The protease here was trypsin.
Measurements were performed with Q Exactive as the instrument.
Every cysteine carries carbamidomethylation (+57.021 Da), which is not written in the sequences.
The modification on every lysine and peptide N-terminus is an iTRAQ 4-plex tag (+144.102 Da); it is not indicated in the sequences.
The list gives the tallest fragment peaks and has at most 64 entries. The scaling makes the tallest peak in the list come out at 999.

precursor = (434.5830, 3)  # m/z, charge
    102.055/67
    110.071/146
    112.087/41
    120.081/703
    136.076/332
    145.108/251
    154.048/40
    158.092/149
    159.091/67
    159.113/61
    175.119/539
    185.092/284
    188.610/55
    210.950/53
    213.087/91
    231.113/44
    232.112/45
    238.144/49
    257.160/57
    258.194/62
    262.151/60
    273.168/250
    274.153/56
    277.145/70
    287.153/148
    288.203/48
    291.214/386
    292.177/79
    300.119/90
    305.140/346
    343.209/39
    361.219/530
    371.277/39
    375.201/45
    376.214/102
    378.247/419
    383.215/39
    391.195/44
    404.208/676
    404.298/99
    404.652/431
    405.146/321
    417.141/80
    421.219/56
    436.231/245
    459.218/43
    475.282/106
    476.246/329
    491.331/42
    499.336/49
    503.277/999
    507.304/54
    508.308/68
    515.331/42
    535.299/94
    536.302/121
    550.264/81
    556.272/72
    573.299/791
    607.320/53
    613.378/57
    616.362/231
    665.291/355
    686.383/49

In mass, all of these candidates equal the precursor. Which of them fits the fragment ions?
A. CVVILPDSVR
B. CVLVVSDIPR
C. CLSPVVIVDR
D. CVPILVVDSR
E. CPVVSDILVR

Result: A, CVVILPDSVR. In terms of matched b and y ions, the counts are 10 for A, 5 for B, 2 for C, 5 for D and 2 for E.

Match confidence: firm
Explained peaks: 503.28 = b3, 573.30 = y5, 404.21 = b2, 175.12 = y1, 361.22 = y3, 305.14 = b1, 476.25 = y4, 185.09 = internal PD-CO, 145.11 = intact tag, 616.36 = b4, 158.09 = y1-NH3, 287.15 = y5²⁺, 475.28 = a3, 376.21 = a2, 213.09 = internal PD, 300.12 = internal PDS, 556.27 = y5-NH3, 277.15 = a1, 257.16 = y2-NH3, 686.38 = y6, 459.22 = y4-NH3, 112.09 = immonium R-NH3, 343.21 = y3-H2O